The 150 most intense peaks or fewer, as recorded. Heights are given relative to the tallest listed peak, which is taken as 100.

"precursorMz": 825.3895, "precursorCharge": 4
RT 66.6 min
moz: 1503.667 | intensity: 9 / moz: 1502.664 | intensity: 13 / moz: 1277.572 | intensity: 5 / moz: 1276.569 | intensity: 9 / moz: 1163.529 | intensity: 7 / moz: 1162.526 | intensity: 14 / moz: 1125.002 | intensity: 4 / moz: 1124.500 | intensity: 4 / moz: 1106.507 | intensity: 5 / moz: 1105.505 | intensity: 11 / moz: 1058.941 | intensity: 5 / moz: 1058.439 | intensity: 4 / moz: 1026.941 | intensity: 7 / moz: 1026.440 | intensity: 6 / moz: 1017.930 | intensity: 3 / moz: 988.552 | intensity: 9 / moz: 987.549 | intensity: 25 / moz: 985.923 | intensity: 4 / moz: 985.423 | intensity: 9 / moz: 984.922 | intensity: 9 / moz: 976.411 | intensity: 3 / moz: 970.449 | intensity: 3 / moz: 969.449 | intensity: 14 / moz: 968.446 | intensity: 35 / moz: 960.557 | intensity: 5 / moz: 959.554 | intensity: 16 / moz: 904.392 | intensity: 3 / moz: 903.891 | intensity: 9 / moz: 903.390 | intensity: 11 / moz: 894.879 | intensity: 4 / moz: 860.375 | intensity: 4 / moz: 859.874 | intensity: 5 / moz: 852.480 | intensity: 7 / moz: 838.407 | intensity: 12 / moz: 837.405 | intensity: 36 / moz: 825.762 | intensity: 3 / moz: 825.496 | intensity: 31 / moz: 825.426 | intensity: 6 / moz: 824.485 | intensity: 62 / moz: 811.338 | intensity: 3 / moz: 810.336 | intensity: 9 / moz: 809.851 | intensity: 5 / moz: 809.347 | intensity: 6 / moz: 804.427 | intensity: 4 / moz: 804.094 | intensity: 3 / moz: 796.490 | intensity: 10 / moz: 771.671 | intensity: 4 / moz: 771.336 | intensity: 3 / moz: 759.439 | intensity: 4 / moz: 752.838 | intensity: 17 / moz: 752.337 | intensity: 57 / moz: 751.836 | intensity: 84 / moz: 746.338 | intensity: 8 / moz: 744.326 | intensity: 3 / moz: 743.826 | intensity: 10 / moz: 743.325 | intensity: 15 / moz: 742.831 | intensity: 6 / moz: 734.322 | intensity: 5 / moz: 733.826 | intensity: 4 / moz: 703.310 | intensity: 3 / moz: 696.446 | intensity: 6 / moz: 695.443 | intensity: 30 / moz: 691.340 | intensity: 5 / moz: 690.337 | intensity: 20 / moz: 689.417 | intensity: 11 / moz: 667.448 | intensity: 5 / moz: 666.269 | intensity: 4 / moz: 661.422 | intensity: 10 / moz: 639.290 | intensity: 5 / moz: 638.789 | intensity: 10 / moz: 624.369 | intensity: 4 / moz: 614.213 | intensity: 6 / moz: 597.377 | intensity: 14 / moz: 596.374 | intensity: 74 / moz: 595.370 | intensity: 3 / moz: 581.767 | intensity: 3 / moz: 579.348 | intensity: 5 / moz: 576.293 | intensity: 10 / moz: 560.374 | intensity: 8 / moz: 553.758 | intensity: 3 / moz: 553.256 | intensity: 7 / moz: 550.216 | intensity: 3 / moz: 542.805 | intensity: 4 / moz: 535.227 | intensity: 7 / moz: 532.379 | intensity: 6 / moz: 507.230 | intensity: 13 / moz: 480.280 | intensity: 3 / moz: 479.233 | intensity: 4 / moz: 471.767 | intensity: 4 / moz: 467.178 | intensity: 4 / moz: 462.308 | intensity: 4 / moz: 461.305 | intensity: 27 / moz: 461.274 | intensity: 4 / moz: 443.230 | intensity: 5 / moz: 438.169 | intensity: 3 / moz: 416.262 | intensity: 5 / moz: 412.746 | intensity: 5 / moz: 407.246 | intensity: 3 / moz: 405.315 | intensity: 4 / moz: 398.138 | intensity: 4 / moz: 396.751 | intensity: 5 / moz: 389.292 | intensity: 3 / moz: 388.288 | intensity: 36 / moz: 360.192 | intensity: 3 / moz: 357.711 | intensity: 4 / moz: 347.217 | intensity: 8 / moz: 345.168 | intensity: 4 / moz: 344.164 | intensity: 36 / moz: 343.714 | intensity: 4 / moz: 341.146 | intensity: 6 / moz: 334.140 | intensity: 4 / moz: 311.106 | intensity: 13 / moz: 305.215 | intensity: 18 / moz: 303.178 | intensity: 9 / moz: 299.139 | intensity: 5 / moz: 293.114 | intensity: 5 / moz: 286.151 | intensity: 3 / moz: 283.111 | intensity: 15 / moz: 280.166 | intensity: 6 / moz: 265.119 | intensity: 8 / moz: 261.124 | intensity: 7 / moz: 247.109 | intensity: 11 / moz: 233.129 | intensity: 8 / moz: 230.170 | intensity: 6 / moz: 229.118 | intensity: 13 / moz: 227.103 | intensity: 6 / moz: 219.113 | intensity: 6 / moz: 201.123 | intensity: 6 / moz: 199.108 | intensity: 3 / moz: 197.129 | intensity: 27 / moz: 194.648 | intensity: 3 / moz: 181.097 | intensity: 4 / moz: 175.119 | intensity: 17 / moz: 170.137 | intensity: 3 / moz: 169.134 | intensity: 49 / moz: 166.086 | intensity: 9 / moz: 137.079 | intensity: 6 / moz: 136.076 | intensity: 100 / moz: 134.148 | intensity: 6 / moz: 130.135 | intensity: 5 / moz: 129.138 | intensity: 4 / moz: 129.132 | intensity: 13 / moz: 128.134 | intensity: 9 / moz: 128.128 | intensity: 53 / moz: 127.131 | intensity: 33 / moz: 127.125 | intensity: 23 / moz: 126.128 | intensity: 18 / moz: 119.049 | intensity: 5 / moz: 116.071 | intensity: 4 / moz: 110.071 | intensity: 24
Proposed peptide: YK(+304.21)VEYPVM(+15.99)YSTDPENGHMFNC(+57.02)IQR - 0.99
Calculated monoisotopic mass: 3297.5218 Da; Mass error: +2.2 ppm; Bond coverage: 22 of 23; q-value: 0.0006; Protein match: Glutathione S-transferase 3, mitochondrial (Mgst3, Q9CPU4); Organism: Mus musculus; Precursor neutral mass: 3297.529 Da
Fragment annotation:
* 136.076 = imm. Y
* 751.836 = y(12)^2+
* 596.374 = b(2)
* 824.485 = internal K(+304.21)VEY
* 752.337 = y(12)^2+ isotope
* 128.128 = reporter
* 169.134 = internal PV-CO
* 837.405 = y(6)
* 344.164 = internal PVM(+15.99)
* 968.446 = y(7)
* 127.131 = reporter
* 825.496 = internal K(+304.21)VEY isotope
* 695.443 = b(3)
* 197.129 = internal PV
* 987.549 = b(5)
* 110.071 = imm. H
* 127.125 = reporter
* 690.337 = y(5)
* 126.128 = reporter
* 305.215 = tag ion
* 175.119 = y(1)
* 752.838 = y(12)^2+ 2nd isotope
* 959.554 = a(5)
* 283.111 = internal M(+15.99)Y-CO
* 743.325 = y(12)-NH3^2+
* 1162.526 = y(9)
* 597.377 = b(2) isotope
* 969.449 = y(7) isotope
* 507.230 = internal YPVM(+15.99)
* 229.118 = internal VE
* 1502.664 = y(12)
* 129.132 = reporter
* 311.106 = internal M(+15.99)Y
* 838.407 = y(6) isotope
* 1105.505 = y(8)
* 903.390 = y(15)^2+
* 247.109 = internal VM(+15.99)
* 661.422 = internal K(+304.21)VE
* 638.789 = y(10)^2+
* 743.826 = y(12)-NH3^2+ isotope
* 576.293 = y(4)
* 903.891 = y(15)^2+ isotope
* 984.922 = y(16)^2+
* 128.134 = reporter
* 1276.569 = y(10)
* 303.178 = y(2)
* 988.552 = b(5) isotope
* 1503.667 = y(12) isotope
* 985.423 = y(16)^2+ isotope
* 265.119 = internal EY-CO
* 233.129 = internal YP-CO
* 261.124 = internal YP
* 1026.941 = y(17)-CH4SO^2+ isotope
* 1163.529 = y(9) isotope
* 553.256 = y(8)^2+
* 535.227 = internal PENGH
* 696.446 = b(3) isotope
* 201.123 = internal VE-CO
* 1026.440 = y(17)-CH4SO^2+
* 137.079 = imm. Y isotope
* 532.379 = internal K(+304.21)V
* 742.831 = y(12)-H2O^2+
* 809.347 = y(13)^2+
* 134.148 = reporter
* 341.146 = internal PEN
* 227.103 = internal PE
* 960.557 = a(5) isotope
* 859.874 = y(14)^2+
* 1058.941 = y(17)^2+ isotope
* 579.348 = b(2)-NH3
* 667.448 = a(3)
* 639.290 = y(10)^2+ isotope
* 130.135 = reporter
* 1106.507 = y(8) isotope
* 293.114 = internal EY
* 412.746 = b(4)^2+
* 416.262 = y(3)
* 691.340 = y(5) isotope
* 1277.572 = y(10) isotope
* 809.851 = y(13)^2+ isotope
* 860.375 = y(14)^2+ isotope
* 1058.439 = y(17)^2+
* 542.805 = b(6)^2+
* 345.168 = internal PVM(+15.99) isotope
* 129.138 = reporter
* 398.138 = internal M(+15.99)YS
* 666.269 = internal PENGHM
* 894.879 = y(15)-NH3^2+
* 771.671 = y(19)^3+ isotope
* 467.178 = internal YSTD
* 985.923 = y(16)^2+ 2nd isotope
* 553.758 = y(8)^2+ isotope
* 703.310 = y(11)^2+
* 744.326 = y(12)-NH3^2+ 2nd isotope
* 976.411 = y(16)-NH3^2+
* 199.108 = internal PE-CO
* 904.392 = y(15)^2+ 2nd isotope
* 970.449 = y(7) 2nd isotope
* 286.151 = y(2)-NH3
* 771.336 = y(19)^3+
* 170.137 = internal PV-CO isotope
* 581.767 = y(9)^2+
* 360.192 = internal YPV

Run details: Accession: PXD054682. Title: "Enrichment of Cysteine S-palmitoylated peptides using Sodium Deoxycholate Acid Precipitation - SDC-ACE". The study's record names Acyrthosiphon pisum and Mus musculus. Experimental condition: material: tissue membrane protein fraction (pooled TMT mix of six tissues); tmt channels: kidney, heart, brain, liver, brown adipose tissue, white adipose tissue (2 replicates each), tissue mixture; extract: SDC-ACE enriched de-palmitoylated peptides; method: TMTpro labelling, high pH RP fractionation, Orbitrap Exploris 480, HCD; fraction: high pH fraction 04. The protein sample was treated with trypsin for digestion. Fragmentation | HCD.